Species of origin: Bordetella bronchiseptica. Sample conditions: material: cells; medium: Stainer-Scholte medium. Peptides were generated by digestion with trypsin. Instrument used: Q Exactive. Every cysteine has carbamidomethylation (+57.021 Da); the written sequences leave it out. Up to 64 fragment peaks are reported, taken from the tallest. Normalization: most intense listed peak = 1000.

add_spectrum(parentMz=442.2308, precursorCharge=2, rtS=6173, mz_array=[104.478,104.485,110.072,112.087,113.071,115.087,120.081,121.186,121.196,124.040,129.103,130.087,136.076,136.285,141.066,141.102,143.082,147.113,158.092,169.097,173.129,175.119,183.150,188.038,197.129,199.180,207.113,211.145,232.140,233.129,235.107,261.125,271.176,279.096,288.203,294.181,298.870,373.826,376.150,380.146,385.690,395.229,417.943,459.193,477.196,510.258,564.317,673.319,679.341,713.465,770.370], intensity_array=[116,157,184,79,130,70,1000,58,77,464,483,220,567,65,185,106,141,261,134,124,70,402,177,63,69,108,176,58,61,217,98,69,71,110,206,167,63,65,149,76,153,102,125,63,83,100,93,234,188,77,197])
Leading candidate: LPYDTFK - 99%
Modified residues: none; Chemical formula: C43H62N8O12; Calculated mass: 882.4487 Da; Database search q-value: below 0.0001; Protein's organism: Bordetella bronchiseptica
Matched peaks: 120.081 (imm F), 136.076 (imm Y), 129.103 (y1-H2O), 147.113 (y1), 673.319 (y5), 130.087 (y1-NH3), 770.370 (y6), 183.150 (a2), 294.181 (y2), 385.690 (y6^2), 376.150 (internal PYD), 395.229 (y3), 510.258 (y4), 477.196 (internal PYDT), 380.146 (internal YDT), 211.145 (b2)